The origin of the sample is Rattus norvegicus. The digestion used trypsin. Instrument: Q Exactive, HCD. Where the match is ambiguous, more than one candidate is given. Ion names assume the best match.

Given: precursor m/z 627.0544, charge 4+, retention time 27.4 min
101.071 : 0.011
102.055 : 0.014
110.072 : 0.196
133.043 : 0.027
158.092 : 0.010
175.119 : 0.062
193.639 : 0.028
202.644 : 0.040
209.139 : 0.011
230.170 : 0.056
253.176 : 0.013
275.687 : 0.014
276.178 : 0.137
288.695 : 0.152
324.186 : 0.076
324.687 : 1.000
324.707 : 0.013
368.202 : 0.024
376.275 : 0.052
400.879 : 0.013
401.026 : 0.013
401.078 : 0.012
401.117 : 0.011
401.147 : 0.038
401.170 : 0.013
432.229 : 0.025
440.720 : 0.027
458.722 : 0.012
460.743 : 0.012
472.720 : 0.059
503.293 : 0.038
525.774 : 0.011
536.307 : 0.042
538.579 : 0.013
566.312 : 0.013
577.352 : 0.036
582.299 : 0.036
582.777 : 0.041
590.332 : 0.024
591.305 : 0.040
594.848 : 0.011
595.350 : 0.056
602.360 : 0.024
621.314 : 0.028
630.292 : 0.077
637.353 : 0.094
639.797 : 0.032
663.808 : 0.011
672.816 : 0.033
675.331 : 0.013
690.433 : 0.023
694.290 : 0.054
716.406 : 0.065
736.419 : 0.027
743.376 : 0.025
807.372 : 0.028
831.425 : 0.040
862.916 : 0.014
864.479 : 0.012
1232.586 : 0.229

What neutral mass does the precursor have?
Neutral mass = 4 × (m/z − 1.00728) = 2504.188 Da.

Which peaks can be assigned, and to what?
{"376.275": "y1+", "536.307": "y2+", "637.353": "y3+", "736.419": "y4+", "864.479": "y5+", "432.229": "b2+", "694.290": "b4+", "807.372": "b5+", "472.720": "b6++", "672.816": "b10++", "630.292": "b4-CH4SO+", "743.376": "b5-CH4SO+", "663.808": "b10-H2O++", "101.071": "Imm-Q", "102.055": "Imm-E", "110.072": "Imm-H", "133.043": "Imm-C(cam)", "230.170": "cleaved tag"}

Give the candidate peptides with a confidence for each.
(tmt)-SDM(ox)DIHVATEHC(cam)QVTC(cam)K(tmt)
Confidence in the match: confident, 99%

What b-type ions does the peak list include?
b2, b4, b5, b6 and b10.